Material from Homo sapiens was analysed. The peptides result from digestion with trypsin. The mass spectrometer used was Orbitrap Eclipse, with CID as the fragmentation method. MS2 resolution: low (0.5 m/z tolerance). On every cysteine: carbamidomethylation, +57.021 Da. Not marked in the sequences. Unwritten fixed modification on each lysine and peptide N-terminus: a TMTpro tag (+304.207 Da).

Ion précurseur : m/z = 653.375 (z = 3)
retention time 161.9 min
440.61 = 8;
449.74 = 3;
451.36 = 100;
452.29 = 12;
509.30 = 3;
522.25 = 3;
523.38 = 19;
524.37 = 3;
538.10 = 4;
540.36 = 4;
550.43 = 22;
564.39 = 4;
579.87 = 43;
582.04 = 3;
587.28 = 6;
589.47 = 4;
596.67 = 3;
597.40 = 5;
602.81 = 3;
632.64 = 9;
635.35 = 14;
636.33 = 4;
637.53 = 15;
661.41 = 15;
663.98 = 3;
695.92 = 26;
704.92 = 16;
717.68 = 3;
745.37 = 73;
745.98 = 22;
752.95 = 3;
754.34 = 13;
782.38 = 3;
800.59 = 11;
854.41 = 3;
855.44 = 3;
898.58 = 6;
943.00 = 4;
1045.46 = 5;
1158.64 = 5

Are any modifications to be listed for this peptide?
No, there is none to report.

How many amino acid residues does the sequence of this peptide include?
A total of 11 residues.

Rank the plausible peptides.
DTLTYFIYSVK
Confidence: almost certain, 99%

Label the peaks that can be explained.
451.36	y1
745.37	b10-H2O(2+)
579.87	b7(2+)
695.92	b9-H2O(2+)
550.43	y2
523.38	b6(2+)
704.92	b9(2+)
637.53	y3
661.41	b8(2+)
754.34	b10(2+)
452.29	y1+i
800.59	y4
898.58	b5
1158.64	b7
1045.46	b6
449.74	b5(2+)

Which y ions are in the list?
y1, y2, y3 and y4.

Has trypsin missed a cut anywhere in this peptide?
Count: 0.

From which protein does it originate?
Histone deacetylase complex subunit SAP30 (SAP30, O75446), residues 195 to 205.